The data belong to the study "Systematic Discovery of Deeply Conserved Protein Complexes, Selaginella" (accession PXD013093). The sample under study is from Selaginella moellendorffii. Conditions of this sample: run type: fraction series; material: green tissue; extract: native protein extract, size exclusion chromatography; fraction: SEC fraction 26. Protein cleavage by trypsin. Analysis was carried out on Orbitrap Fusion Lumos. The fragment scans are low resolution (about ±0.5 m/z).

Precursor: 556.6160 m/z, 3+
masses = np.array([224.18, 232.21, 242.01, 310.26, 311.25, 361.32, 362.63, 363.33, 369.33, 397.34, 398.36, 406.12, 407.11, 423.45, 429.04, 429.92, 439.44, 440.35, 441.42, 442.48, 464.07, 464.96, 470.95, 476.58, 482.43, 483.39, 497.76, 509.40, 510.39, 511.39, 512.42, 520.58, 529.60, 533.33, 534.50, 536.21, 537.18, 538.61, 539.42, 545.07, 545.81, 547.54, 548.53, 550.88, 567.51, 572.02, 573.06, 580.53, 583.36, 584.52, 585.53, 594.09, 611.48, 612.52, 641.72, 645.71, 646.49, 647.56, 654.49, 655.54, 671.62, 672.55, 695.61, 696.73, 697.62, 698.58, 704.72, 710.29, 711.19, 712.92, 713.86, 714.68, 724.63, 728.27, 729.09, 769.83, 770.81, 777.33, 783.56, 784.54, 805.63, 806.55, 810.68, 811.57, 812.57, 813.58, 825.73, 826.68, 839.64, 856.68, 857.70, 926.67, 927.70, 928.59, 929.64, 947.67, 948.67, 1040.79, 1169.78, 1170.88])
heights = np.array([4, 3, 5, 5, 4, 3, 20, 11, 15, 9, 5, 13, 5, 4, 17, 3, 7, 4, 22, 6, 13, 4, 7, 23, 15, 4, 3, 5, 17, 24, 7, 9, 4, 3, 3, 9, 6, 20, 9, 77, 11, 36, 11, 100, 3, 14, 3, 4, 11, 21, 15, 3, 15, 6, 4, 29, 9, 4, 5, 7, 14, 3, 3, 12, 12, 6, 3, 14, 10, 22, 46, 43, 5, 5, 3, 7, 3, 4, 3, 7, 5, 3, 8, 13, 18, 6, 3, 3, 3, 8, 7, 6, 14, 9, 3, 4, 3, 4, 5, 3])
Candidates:
#1 QLHFAMTDLELHGR	99%
Molecular formula: C73H114N22O21S
Monoisotopic mass: 1666.8250 Da
Precursor error: +0.7 ppm
Share of listed intensity explained: 29%
Backbone bonds with an ion: 10 of 13
Measured neutral mass: 1666.826 Da
Peak identities:
* 232.21 = y2
* 361.32 = b3-H2O
* 369.33 = y3
* 476.58 = y12+++
* 482.43 = y4
* 483.39 = y4 isotope
* 509.40 = b4-NH3
* 520.58 = b9-H2O++
* 536.21 = y9++
* 550.88 = precursor-H2O+++
* 572.02 = y10++
* 611.48 = y5
* 612.52 = y5 isotope
* 645.71 = y11++
* 713.86 = y12++
* 724.63 = y6
* 811.57 = b7-H2O
* 839.64 = y7